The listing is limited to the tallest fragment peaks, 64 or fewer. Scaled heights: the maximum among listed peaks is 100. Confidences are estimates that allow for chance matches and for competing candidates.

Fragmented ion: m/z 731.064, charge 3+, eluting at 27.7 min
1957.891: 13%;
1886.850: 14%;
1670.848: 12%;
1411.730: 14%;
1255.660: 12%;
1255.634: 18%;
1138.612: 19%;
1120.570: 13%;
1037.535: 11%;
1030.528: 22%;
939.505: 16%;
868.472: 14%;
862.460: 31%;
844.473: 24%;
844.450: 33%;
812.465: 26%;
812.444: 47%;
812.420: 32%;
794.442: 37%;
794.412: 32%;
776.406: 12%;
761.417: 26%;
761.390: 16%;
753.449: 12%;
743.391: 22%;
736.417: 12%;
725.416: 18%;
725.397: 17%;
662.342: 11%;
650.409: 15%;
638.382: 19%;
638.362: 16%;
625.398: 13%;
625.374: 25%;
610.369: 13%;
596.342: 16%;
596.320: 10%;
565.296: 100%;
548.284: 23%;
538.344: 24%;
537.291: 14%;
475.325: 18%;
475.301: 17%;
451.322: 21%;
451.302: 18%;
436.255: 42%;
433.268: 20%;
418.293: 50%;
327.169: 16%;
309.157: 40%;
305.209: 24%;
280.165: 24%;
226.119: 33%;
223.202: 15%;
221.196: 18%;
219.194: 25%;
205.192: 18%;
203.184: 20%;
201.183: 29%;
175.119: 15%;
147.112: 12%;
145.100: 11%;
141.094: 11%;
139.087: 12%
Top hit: [+304.2054]-IGYSSPQTLADQSSK[+304.2054] with an M+1 precursor [fairly confident]
Modified residues: an iTRAQ 8-plex tag on the N-terminus and an iTRAQ 8-plex tag on K15
Calculated monoisotopic mass: 2189.1789 Da
Matched intensity: 28%
Order not fixed by the main ion series: P6-T8
Fragment ions: 309.157 int(PQT-H2O) | 327.169 int(PQT) | 418.293 b1+ | 451.322 y1+ | 475.325 b2+ | 538.344 y2+ | 625.374 y3+ | 638.382 b3+ | 725.416 b4+ | 736.417 y4-NH3+ | 753.449 y4+ | 794.442 b5-H2O+ | 812.444 b5+ | 868.472 y5+ | 939.505 y6+ | 1138.612 b8+

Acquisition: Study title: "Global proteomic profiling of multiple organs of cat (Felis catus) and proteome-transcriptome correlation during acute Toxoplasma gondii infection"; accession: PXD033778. Organism: Felis catus. Conditions of this sample: time: 7 days post-infection. The digest was prepared with trypsin. The peptides were measured on TripleTOF 5600.